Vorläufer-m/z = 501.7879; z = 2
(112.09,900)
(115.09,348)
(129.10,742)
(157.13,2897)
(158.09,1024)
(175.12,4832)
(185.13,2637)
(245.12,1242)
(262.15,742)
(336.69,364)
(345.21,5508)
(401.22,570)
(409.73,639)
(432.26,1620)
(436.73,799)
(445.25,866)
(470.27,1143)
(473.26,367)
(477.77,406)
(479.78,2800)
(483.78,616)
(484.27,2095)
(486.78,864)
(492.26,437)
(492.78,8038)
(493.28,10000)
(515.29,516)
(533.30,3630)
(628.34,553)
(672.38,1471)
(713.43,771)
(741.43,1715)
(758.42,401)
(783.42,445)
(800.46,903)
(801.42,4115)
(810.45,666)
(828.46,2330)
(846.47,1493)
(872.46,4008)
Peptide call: LAERTGLSR
Probability correct: 0.99
Mods: none; Formula: C41H75N15O14; Precursor error: -0.5 ppm; Backbone bonds with an ion: 8 of 8; Neutral mass: 1001.561 Da; Stretches of unproven order: none
What each peak is: 175.12 y1 +R; 262.15 y2 +S; 432.26 y4 +GL; 533.30 y5 +T; 345.21 y6^2 +R; 409.73 y7^2 +E; 445.25 y8^2 +A; 185.13 b2 +LA; 470.27 b4 +ER; 628.34 b6 +TG; 741.43 b7 +L; 828.46 b8 +S; 158.09 y1-NH3; 245.12 y2-NH3; 515.29 y5-H2O; 672.38 y6-NH3; 336.69 y6-NH3^2; 801.42 y7-NH3; 401.22 y7-NH3^2; 872.46 y8-NH3; 436.73 y8-NH3^2; 810.45 b8-H2O; 157.13 a2; 713.43 a7; 800.46 a8; 492.78 precursor-H2O^2; 493.28 precursor-NH3^2; 112.09 R-NH3 immonium

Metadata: Sample conditions: run type: standard. The method of fragmentation was HCD. The peptides are synthetic standards.